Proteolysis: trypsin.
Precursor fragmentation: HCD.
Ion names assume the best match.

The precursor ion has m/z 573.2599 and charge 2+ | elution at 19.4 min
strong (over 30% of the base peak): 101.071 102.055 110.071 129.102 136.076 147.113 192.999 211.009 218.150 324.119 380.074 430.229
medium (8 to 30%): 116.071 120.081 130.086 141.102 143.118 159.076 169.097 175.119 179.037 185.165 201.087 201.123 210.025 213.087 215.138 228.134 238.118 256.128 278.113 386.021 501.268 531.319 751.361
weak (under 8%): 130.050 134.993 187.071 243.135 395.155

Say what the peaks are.
101.07 [Imm-Q], 129.10 [y1-H2O], 130.09 [y1-NH3], 136.08 [Imm-Y], 147.11 [y1], 201.12 [y2-NH3], 218.15 [y2], 238.12 [internal-PAS-H2O], 256.13 [internal-PAS], 324.12 [b3], 395.16 [b4], 430.23 [y4], 501.27 [y5], 751.36 [y7]

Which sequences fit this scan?
(-17.03)-QDPASYAPDAK
Estimated confidence: near certain, 99%
Not ruled out: nothing close